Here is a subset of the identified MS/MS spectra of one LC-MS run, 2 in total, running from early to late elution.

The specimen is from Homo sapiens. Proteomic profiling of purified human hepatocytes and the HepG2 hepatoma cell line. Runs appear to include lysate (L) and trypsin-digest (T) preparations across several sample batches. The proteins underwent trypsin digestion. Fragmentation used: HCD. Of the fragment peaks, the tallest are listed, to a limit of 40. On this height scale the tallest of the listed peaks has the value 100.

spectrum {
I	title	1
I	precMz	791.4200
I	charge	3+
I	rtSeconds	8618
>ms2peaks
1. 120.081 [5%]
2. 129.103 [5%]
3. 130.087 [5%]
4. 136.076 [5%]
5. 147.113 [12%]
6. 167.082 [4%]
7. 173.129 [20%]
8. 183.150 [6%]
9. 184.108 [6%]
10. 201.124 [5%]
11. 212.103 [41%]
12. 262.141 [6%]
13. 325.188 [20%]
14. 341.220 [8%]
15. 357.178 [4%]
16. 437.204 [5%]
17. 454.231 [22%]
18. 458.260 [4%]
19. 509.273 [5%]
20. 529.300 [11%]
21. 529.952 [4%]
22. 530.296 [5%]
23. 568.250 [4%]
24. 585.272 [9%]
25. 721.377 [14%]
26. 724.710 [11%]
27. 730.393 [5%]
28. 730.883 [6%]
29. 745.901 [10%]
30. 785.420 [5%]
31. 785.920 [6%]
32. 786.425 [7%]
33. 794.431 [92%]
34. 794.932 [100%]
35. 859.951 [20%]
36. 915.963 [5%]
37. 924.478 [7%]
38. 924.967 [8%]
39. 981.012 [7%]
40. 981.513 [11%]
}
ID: SIPNLEMPPATGPLPRGDAPVDK (90%)
Peak assignments: y1-H2O 129.10, y1-NH3 130.09, y1 147.11, a2 173.13, internal PN-CO 184.11, b2 201.12, internal PN 212.10, y2 262.14, internal IPN 325.19, internal NLE 357.18, internal PNLE 454.23, y4 458.26, y5 529.30, internal PNLEM 585.27, y21³⁺ 724.71, y15²⁺ 745.90, precursor-H2O³⁺ 785.42, y16-NH3²⁺ 785.92, y16-NH3²⁺+i 786.43, y16²⁺ 794.43, y16²⁺+i 794.93, y17²⁺ 859.95, y18-NH3²⁺ 915.96, y18²⁺ 924.48, y19²⁺ 981.01, y19²⁺+i 981.51

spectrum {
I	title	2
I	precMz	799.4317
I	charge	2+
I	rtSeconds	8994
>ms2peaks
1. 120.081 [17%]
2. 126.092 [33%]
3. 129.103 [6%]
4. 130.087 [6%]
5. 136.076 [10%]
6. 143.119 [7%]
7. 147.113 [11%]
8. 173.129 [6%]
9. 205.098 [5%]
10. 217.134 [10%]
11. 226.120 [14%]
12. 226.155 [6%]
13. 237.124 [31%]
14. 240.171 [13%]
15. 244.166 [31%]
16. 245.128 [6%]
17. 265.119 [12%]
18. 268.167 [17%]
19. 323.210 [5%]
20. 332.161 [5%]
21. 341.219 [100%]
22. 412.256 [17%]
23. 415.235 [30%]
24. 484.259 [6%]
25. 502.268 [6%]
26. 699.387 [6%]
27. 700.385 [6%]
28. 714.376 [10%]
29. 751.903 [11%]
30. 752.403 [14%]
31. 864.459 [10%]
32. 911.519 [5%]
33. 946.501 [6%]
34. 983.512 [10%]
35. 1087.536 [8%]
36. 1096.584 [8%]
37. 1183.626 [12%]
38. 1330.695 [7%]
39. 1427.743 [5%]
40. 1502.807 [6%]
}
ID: (ac)-KPFSIEDVEVAPPK (95%)
Peak assignments: immonium F 120.08, y1-H2O 129.10, y1-NH3 130.09, a1 143.12, y1 147.11, internal PF-CO 217.13, y2-H2O 226.16, a2 240.17, y2 244.17, internal PF 245.13, b2 268.17, y3-H2O 323.21, internal PFS 332.16, y3 341.22, y4 412.26, b3 415.24, b4-H2O 484.26, b4 502.27, y13²⁺ 714.38, y9 983.51, b9 1087.54, y10 1096.58, y11 1183.63, y12 1330.70, y13 1427.74